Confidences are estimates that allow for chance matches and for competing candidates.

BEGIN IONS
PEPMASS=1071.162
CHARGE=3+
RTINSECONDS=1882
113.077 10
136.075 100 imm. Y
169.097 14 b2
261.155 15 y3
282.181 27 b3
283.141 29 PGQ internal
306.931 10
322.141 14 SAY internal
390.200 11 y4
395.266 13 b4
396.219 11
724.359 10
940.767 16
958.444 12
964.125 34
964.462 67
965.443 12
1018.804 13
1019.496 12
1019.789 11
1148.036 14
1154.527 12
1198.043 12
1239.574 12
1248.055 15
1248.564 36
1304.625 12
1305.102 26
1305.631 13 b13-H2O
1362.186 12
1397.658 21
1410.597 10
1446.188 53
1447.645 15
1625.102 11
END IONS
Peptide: APILSDSSCKSAYPGQITSNM(ox)FCAGYLEGGK (tentative)

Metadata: Sample from Eubacterium maltosivorans. Sample conditions: material: cells; medium: basal medium with 2.5 g/L peptone and 2.5 g/L yeast extract; treatment: betaine; dose: 20 mM; time: late exponential phase. The peptides come from proteins digested with trypsin. The instrument in this experiment was Orbitrap Exploris 480; ions were fragmented by HCD.